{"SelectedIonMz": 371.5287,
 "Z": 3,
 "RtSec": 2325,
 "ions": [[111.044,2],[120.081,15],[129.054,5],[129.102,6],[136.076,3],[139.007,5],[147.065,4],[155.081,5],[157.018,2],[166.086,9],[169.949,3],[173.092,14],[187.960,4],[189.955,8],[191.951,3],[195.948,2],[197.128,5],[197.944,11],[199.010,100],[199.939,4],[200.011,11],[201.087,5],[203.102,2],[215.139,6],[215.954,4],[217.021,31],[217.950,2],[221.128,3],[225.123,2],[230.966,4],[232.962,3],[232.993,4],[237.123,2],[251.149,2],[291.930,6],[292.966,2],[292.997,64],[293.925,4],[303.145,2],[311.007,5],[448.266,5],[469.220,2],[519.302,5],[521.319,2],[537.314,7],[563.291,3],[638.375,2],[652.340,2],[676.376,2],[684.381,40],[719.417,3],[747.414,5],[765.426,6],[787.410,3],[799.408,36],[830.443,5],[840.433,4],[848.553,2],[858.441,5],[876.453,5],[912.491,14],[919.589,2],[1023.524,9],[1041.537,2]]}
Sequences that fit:
#1 AELDYRKAF [firm, 99%]
Mass error: -1.7 ppm
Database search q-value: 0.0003
Species: Homo sapiens
Observed mass: 1111.564 Da
Order not fixed by the main ion series: R6-K7
Explained peaks: 684.381 -> y5+; 799.408 -> y6+; 120.081 -> F immonium; 912.491 -> y7+; 173.092 -> a2+; 1023.524 -> y8-H2O+; 166.086 -> y1+; 448.266 -> internal YRK; 876.453 -> b7+; 858.441 -> b7-H2O+; 201.087 -> b2+; 519.302 -> internal YRKA; 136.076 -> Y immonium; 563.291 -> internal DYRK; 521.319 -> y4+; 1041.537 -> y8+; 237.123 -> y2+

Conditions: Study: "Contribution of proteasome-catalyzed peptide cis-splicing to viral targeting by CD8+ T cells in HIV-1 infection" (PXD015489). Sample source (organism): Homo sapiens. Experimental condition: strain: C8166; material: T cell line cells; treatment: uninfected; extract: HLA class I-bound peptides (W6/32 immunoprecipitation). Proteolytic digestion was not part of the sample preparation. MS/MS acquired on Orbitrap Fusion Lumos.